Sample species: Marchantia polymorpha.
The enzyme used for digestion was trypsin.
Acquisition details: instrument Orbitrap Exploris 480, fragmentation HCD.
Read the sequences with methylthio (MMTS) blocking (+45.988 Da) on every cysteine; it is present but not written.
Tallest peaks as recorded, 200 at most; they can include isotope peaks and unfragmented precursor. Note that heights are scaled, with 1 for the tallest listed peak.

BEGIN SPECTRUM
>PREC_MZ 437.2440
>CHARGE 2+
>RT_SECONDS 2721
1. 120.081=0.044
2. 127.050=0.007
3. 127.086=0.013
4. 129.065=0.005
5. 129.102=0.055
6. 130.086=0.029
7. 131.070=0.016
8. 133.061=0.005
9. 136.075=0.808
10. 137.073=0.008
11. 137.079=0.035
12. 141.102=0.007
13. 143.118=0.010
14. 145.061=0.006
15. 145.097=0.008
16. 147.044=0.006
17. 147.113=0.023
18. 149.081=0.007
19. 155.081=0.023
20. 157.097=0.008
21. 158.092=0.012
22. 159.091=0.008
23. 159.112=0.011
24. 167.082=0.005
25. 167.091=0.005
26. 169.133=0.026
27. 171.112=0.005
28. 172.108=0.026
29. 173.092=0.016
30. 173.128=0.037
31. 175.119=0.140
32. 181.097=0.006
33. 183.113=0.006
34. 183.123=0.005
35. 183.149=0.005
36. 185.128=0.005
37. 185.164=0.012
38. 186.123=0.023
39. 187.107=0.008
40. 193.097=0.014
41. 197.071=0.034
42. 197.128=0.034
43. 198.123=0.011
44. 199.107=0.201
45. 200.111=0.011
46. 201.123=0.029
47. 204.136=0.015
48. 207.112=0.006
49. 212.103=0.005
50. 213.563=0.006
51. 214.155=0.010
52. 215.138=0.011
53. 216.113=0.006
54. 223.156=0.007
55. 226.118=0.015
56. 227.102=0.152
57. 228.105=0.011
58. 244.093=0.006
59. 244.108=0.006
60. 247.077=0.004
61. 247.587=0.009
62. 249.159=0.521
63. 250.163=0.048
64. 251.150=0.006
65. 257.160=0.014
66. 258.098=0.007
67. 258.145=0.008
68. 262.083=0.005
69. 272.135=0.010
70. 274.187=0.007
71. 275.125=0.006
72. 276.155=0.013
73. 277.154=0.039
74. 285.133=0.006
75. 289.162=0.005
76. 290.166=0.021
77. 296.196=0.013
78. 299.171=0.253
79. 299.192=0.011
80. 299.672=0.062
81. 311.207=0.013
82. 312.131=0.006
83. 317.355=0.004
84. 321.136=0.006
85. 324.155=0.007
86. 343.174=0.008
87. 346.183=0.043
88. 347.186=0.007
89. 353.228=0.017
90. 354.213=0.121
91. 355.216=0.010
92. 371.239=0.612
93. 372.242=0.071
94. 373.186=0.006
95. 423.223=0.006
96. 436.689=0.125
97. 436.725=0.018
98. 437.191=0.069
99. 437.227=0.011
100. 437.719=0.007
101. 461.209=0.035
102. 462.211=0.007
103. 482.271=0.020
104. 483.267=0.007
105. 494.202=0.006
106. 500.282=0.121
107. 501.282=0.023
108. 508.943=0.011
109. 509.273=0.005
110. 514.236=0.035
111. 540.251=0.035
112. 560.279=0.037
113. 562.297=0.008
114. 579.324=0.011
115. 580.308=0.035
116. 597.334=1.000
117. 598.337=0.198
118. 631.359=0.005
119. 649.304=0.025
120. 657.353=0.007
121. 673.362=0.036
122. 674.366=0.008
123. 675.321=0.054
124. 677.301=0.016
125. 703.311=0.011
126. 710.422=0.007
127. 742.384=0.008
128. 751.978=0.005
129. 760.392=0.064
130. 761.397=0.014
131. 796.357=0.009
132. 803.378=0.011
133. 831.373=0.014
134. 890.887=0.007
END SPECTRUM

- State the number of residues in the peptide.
  Length: 7 residues.

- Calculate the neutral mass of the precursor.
  Take the m/z, subtract 1.00728, multiply what remains by 2, and you get 872.473 Da.

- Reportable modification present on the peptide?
  No, none.

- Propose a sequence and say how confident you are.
  #1 YIPEPVR | 95%

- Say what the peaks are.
  136.075 = imm(Y), 137.079 = imm(Y) M+1, 158.092 = y1-NH3, 169.133 = int(PV-CO), 175.119 = y1, 197.128 = int(PV), 199.107 = int(PE-CO), 200.111 = int(PE-CO) M+1, 227.102 = int(PE), 228.105 = int(PE) M+1, 249.159 = a2, 250.163 = a2 M+1, 257.160 = y2-NH3, 274.187 = y2, 277.154 = b2, 290.166 = y5-H2O++, 299.171 = y5++, 299.672 = y5++ M+1, 324.155 = int(PEP), 353.228 = y3-H2O, 354.213 = y3-NH3, 355.216 = y3-NH3 M+1, 371.239 = y3, 372.242 = y3 M+1, 423.223 = int(PEPV), 482.271 = y4-H2O, 500.282 = y4, 501.282 = y4 M+1, 579.324 = y5-H2O, 580.308 = y5-NH3, 597.334 = y5, 598.337 = y5 M+1, 710.422 = y6

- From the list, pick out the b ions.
  b2.

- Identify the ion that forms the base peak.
  At m/z 597.334: y5, corresponding to the last 5 residues (PEPVR), charge 1+.

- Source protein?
  Elongation factor Tu (Mp_1g14750, A0AAF6AQ83), residues 258 to 264; number of other genes with the same peptide: 1.